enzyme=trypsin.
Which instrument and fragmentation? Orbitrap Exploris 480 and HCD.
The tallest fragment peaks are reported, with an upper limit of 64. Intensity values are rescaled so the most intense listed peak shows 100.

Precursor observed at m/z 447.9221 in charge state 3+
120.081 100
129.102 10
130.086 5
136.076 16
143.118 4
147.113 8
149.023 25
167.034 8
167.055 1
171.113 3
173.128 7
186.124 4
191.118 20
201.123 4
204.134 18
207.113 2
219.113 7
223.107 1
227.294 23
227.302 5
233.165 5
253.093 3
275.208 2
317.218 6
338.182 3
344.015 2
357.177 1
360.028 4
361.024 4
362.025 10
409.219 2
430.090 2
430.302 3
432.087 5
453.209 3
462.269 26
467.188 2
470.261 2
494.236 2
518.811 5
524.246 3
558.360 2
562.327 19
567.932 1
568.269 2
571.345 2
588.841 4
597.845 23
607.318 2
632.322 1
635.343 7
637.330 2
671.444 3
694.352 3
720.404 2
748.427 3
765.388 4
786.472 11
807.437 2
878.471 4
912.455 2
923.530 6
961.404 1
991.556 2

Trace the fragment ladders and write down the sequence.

The precursor appears at m/z 447.9221 with charge 3+; its neutral mass is 1340.744 Da.

y ladder from the C-terminus, baseline water + proton = 19.018:
y1 147.113: +128.095 = K
y2 204.134: +57.021 = G
y3 317.218: +113.084 = L/I
y4 430.302: +113.084 = L/I
y5 558.360: +128.058 = Q
y6 671.444: +113.084 = L/I
y7 786.472: +115.028 = D
y8 923.530: +137.058 = H
Taking the last y ion from MH+ leaves 418.22 = an unread stretch

b ladder (N-terminus first), start = proton (1.007):
b2 219.113: +218.106 = perhaps A + F (order unknown)
b? 912.455: +693.342 = an unread stretch

The complement of y 923.530 lies 200.12 from b 219.113: perhaps L/I + S, or T + V (order unknown)

These steps get as far as [gap 218.106][gap 200.12]HDLQLLGK, leaving the gaps open. L is written for L/I.

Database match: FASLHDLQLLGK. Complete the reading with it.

FA accounts for the 218.106 gap (calc. 218.106).
SL accounts for the 200.12 gap (calc. 200.116).
The whole peptide comes to 1340.745 Da, against 1340.744 measured.

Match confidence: 99%
Peak assignments:
  120.081 immonium F
  129.102 y1-H2O
  130.086 y1-NH3
  143.118 int. LG-CO
  147.113 y1
  171.113 int. LG
  173.128 int. SL-CO
  186.124 y2-H2O
  191.118 a2
  201.123 int. SL
  204.134 y2
  219.113 b2
  253.093 int. HD
  317.218 y3
  338.182 int. SLH
  357.177 int. DLQ
  409.219 int. ASLH
  430.302 y4
  453.209 int. SLHD
  462.269 y8^2+
  470.261 int. DLQL
  494.236 int. HDLQ
  518.811 y9^2+
  558.360 y5
  562.327 y10^2+
  588.841 y11-H2O^2+
  597.845 y11^2+
  671.444 y6
  786.472 y7
  912.455 b8
  923.530 y8